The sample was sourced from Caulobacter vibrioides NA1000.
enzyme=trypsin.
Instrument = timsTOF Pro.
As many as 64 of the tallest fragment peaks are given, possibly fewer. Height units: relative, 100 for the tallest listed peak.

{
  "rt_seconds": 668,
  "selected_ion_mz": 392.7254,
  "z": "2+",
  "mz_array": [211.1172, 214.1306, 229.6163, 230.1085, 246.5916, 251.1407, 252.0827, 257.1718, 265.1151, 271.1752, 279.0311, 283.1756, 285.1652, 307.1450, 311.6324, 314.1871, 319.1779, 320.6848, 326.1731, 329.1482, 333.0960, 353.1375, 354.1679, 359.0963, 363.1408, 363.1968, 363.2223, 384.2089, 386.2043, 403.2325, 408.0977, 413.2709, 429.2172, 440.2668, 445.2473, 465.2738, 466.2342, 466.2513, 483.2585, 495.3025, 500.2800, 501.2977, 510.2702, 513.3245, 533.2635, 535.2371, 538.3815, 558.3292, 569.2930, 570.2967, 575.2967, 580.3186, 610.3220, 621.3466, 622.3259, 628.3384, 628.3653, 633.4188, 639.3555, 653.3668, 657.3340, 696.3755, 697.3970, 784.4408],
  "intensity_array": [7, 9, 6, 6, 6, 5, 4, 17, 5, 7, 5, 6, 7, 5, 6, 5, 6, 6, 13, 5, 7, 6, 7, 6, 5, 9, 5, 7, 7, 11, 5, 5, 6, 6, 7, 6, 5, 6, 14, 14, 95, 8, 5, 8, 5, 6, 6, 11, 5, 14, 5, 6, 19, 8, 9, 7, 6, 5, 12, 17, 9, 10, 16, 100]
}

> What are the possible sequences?
AGRPLDR
Probability correct: 0.85

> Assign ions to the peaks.
403.2325 (y(3)), 500.2800 (y(4)), 285.1652 (b(3)), 495.3025 (b(5)), 610.3220 (b(6)), 386.2043 (y(3)-NH3), 483.2585 (y(4)-NH3), 639.3555 (y(5)-NH3), 696.3755 (y(6)-NH3), 257.1718 (a(3)), 384.2089 (precursor-NH3(2+)), 784.4408 (precursor)

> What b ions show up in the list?
b3, b5 and b6.

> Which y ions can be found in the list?
y3 and y4.

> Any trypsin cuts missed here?
Zero.

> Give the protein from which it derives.
Cation pump-linked membrane protein fixH (fixH, A0A0H3C9G3), residues 99 to 105.